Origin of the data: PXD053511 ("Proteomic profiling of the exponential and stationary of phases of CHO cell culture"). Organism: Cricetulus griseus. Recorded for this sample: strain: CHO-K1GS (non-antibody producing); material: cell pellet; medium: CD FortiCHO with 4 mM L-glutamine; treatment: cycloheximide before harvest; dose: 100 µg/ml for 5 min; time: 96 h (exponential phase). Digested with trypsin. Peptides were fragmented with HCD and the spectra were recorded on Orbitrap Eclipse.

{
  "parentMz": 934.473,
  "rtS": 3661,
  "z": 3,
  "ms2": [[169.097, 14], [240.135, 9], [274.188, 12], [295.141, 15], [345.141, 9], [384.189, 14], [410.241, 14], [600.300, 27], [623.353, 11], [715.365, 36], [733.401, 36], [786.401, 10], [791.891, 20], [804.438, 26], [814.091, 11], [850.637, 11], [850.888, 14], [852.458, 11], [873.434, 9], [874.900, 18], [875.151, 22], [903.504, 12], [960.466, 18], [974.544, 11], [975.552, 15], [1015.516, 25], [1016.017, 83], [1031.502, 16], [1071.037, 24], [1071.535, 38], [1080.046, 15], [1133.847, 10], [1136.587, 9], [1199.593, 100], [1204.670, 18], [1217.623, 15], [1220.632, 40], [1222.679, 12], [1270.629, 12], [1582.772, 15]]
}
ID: TSSSPAIQPEVETKENEAVAPVFTNR
ID confidence: about even
Lower-ranked matches: n/a
Precursor neutral mass: 2800.397 Da
Fragment ions: 1071.54 is y19-NH3^2 isotope, 733.40 is y6, 804.44 is y7, 1015.52 is y18^2, 1071.04 is y19-NH3^2, 1217.62 is y11, 410.24 is int PAIQ, 903.50 is y8, 974.54 is y9, 345.14 is b4-H2O